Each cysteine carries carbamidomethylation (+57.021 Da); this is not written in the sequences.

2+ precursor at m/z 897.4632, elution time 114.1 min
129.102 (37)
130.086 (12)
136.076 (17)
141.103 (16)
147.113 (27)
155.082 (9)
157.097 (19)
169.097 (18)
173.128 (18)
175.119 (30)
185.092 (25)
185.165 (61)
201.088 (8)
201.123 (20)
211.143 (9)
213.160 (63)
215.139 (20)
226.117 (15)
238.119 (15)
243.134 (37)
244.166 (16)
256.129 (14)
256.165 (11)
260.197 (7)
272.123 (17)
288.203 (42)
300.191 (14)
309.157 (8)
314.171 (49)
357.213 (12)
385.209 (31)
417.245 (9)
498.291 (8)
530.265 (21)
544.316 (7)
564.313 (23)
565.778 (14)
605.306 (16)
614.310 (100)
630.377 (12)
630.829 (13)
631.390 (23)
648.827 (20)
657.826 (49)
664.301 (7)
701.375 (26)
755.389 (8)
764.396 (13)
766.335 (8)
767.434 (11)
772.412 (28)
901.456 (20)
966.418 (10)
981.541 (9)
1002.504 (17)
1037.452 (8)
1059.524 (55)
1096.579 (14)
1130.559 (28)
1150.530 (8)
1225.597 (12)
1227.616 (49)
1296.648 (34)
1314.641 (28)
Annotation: 147.113 -> y1 +K, 260.197 -> y2 +L, 630.377 -> y6, 767.434 -> y7 +H, 1096.579 -> y10 +AEE, 1225.597 -> y11 +E, 1296.648 -> y12 +A, 648.827 -> y12 2+, 243.134 -> b2 +LE, 314.171 -> b3 +A, 385.209 -> b4 +A, 498.291 -> b5 +I, 129.102 -> y1-H2O, 130.086 -> y1-NH3, 215.139 -> a2, 357.213 -> a4, 256.165 -> internal AAI, 272.123 -> internal EAA
Best hit: LEAAIAEAEEHGELALK
Confidence: confident, 99%
Calculated mass: 1792.9207 Da
Species: Felis catus
Order taken from the database: L1-E2, A8-E10, G12-A15

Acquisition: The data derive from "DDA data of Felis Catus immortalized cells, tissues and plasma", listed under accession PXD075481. Sample: Felis catus. Recorded for this sample: material: brain tissue; health: healthy. Proteolysis was carried out with trypsin. Spectra from Q Exactive HF, fragmentation method HCD.